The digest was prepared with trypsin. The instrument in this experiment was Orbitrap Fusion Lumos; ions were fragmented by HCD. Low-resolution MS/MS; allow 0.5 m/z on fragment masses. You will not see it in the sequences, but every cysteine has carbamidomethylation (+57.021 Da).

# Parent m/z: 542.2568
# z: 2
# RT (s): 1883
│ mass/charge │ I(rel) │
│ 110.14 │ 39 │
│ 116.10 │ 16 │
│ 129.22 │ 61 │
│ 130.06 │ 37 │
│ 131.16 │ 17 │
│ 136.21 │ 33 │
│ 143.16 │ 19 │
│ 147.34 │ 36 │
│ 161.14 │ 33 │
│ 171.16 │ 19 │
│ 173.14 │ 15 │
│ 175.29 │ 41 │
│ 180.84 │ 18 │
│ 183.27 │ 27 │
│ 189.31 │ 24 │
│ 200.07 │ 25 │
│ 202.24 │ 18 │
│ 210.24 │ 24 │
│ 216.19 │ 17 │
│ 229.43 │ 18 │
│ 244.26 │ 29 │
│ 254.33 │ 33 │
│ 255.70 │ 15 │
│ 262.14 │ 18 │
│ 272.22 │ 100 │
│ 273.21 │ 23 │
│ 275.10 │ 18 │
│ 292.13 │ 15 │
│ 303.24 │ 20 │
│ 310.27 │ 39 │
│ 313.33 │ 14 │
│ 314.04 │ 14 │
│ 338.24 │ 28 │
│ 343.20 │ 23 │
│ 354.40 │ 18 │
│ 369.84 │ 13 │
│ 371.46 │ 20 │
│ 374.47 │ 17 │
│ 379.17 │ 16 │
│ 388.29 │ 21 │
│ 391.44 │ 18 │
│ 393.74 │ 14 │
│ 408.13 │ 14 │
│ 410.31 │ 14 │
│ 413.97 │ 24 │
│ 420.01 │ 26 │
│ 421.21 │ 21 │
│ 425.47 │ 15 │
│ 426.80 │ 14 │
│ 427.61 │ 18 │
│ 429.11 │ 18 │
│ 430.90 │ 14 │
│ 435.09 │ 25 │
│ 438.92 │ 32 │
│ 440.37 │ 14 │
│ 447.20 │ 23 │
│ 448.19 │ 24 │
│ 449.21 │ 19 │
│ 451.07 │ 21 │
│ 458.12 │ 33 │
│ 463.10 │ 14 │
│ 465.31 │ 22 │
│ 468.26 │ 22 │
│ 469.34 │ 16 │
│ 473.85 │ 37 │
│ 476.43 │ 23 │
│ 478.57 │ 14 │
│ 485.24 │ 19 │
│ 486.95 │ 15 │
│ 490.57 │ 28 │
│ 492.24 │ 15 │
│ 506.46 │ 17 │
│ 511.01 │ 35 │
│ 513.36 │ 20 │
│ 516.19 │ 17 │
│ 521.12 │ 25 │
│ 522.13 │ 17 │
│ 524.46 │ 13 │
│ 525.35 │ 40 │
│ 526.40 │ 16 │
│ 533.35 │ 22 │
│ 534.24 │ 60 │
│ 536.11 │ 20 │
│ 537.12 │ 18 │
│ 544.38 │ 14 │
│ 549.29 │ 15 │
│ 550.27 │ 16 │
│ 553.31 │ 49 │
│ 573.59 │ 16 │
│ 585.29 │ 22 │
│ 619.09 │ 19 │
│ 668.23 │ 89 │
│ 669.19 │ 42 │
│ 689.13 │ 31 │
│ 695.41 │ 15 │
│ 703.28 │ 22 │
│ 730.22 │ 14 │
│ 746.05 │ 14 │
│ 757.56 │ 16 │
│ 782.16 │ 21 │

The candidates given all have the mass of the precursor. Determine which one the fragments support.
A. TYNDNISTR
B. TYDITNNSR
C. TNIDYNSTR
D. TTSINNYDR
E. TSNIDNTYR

Answer: E
The b and y ion matches total 4 for A, 4 for B, 3 for C, 1 for D and 10 for E.

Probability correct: 0.99
Peak labels: 136.21 is immonium Y, 161.14 is a2, 171.16 is b2-H2O, 175.29 is y1, 189.31 is b2, 275.10 is a3, 303.24 is b3, 338.24 is y2, 533.35 is precursor-H2O^2, 553.31 is y4, 668.23 is y5, 669.19 is y5 isotope